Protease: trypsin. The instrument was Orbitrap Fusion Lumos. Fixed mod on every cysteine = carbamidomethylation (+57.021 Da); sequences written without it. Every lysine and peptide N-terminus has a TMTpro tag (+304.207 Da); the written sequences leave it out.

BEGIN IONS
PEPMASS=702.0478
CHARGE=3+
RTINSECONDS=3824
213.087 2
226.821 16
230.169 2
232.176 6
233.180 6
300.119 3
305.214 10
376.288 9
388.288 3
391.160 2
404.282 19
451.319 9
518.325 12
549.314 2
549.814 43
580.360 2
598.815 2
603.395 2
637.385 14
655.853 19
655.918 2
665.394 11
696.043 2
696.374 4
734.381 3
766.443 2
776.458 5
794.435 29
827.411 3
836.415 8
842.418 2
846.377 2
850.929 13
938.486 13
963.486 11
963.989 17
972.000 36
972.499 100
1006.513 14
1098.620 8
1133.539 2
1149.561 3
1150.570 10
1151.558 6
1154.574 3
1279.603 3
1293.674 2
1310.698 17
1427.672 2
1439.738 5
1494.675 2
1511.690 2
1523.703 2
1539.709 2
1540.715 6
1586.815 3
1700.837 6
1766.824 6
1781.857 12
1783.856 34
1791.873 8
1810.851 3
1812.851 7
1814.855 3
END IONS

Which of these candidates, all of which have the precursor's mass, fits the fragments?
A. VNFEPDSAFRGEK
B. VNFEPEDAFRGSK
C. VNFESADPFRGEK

It is A, VNFEPDSAFRGEK.

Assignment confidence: 99%
Fragment matches: 213.087 int PD | 300.119 int PDS | 305.214 tag ion | 376.288 a1 | 391.160 int NFE | 404.282 b1 | 451.319 y1 | 518.325 b2 | 549.814 y7^2 | 580.360 y2 | 598.815 y8-NH3^2 | 637.385 y3 | 655.853 y9^2 | 665.394 b3 | 696.043 precursor-H2O^3 | 696.374 precursor-NH3^3 | 734.381 b10^2 | 766.443 a4 | 776.458 y4-NH3 | 794.435 b4 | 827.411 b12^2 | 842.418 y12-NH3^2 | 850.929 y12^2 | 1006.513 b6 | 1098.620 y7 | 1293.674 y9-NH3 | 1310.698 y9 | 1439.738 y10 | 1586.815 y11